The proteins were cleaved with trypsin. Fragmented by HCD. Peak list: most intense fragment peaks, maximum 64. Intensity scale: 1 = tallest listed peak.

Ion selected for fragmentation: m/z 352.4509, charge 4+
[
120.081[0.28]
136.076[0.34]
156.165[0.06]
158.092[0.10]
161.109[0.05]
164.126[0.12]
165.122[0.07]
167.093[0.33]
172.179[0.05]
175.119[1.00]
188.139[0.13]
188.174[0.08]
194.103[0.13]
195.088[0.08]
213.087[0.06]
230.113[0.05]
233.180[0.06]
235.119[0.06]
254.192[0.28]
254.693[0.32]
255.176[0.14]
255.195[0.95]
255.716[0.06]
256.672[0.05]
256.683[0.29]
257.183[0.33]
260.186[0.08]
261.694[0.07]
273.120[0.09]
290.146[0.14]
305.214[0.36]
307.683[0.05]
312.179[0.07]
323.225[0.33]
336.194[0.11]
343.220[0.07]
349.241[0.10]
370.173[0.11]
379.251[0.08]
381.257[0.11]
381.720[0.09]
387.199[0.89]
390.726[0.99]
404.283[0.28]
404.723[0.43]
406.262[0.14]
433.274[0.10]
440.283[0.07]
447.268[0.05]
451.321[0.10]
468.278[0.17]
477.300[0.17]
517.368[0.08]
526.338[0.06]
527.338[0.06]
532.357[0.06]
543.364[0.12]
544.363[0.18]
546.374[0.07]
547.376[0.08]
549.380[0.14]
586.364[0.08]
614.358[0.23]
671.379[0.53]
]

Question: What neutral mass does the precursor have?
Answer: Computed: 1405.774 Da. Method: (m/z − 1.00728) × 4.

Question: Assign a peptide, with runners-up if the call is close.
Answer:
* (+304.21)-TAHGHLVPDR 99%

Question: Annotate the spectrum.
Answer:
mz,ion
158.092,y1-17
175.119,y1
194.103,y3(2+)
273.120,y2-17
290.146,y2
305.214,whole tag
307.683,b3(2+)
336.194,b4(2+)
370.173,y3-17
387.199,y3
404.723,b5(2+)
406.262,b1
477.300,b2
586.364,a3
614.358,b3
671.379,b4